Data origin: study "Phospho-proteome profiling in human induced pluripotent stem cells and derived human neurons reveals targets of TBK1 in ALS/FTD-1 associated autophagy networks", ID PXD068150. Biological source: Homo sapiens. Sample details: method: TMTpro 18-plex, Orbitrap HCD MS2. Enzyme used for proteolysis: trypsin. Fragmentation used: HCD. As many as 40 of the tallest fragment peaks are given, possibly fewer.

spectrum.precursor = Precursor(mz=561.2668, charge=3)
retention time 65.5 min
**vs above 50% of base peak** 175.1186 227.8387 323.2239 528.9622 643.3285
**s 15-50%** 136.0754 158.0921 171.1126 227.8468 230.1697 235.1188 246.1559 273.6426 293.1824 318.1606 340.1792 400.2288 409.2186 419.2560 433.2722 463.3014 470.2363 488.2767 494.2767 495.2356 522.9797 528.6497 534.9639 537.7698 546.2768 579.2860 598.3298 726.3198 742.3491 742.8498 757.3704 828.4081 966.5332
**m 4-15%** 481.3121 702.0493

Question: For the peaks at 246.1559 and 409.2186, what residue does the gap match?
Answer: The residue mass of tyrosine (Y) is 163.0633, which matches the gap of 163.0627.

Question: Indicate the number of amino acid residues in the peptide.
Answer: Peptide length = 11 residues.

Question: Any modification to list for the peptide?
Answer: Yes. Present: a TMTpro tag on the N-terminus, carbamidomethylation on C2 and oxidation on M3.

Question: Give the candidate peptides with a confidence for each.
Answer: (+304.21)-NC(+57.02)M(+15.99)QANPHYAR, probability 99%

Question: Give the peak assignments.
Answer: 136.0754 is immonium Y, 158.0921 is y1-NH3, 175.1186 is y1, 246.1559 is y2, 273.6426 is y4++, 409.2186 is y3, 419.2560 is b1, 546.2768 is y4, 579.2860 is b2, 643.3285 is y5, 726.3198 is b3, 757.3704 is y6, 828.4081 is y7

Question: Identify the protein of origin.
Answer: Cysteine-rich secretory protein LCCL domain-containing 1 (CRISPLD1, Q9H336), residues 421 to 431.

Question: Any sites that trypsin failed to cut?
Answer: No, none.